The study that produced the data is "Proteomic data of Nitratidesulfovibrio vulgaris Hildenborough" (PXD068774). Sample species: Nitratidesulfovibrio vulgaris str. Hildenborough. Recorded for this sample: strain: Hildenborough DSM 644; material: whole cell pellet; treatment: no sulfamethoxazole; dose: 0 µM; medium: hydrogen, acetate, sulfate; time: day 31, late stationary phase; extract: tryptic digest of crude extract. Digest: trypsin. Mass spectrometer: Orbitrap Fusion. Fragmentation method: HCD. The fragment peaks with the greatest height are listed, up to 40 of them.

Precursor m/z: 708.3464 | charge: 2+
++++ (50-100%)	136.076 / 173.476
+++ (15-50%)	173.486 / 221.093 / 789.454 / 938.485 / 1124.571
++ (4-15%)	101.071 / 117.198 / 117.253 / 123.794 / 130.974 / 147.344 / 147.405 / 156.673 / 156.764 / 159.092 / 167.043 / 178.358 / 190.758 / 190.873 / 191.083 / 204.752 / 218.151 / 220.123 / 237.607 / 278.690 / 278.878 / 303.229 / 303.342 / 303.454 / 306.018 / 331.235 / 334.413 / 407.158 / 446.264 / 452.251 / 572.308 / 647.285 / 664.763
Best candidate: YGADGYPFVLDAK
P(correct): 0.98
Lower-ranked matches: none close
Modifications: none; Theoretical neutral mass: 1414.6769 Da; Mass error: +1.0 ppm; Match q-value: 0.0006; Source protein: Methyl-accepting chemotaxis protein (DVU_1869, Q72AX1); Species: Nitratidesulfovibrio vulgaris; Precursor neutral mass: 1414.678 Da; Order not shown by the fragments: Y1-G2, G5-Y6, P7-V9, L10-D11, A12-K13
Matched peaks:
immonium Y	136.08
y2	218.15
b2	221.09
b4	407.16
y4	446.26
internal PFVLD	572.31
y7	789.45
y10	1124.57